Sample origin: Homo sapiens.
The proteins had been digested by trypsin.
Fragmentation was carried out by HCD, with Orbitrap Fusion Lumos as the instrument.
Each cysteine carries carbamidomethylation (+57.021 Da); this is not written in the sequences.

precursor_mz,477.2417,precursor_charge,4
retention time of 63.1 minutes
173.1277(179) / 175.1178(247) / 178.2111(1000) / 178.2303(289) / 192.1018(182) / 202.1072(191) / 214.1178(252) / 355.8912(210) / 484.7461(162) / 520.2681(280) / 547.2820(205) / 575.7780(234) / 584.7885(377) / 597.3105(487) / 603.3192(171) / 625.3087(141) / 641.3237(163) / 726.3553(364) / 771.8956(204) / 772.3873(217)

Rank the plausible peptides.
{"YTVNFLEAK(+114.04)EGDLHR": 0.99}

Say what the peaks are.
175.1178,y1
597.3105,y5
726.3553,y6
484.7461,y7++
520.2681,y8++
584.7885,y9++
641.3237,y10++
771.8956,y12++
625.3087,b5
575.7780,y9-H2O++
214.1178,internal-VN

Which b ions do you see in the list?
b5.

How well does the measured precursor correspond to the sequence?
The theoretical m/z is 477.2418, which gives an error of -0.2 ppm.

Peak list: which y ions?
y1, y5, y6, y7, y8, y9, y10 and y12.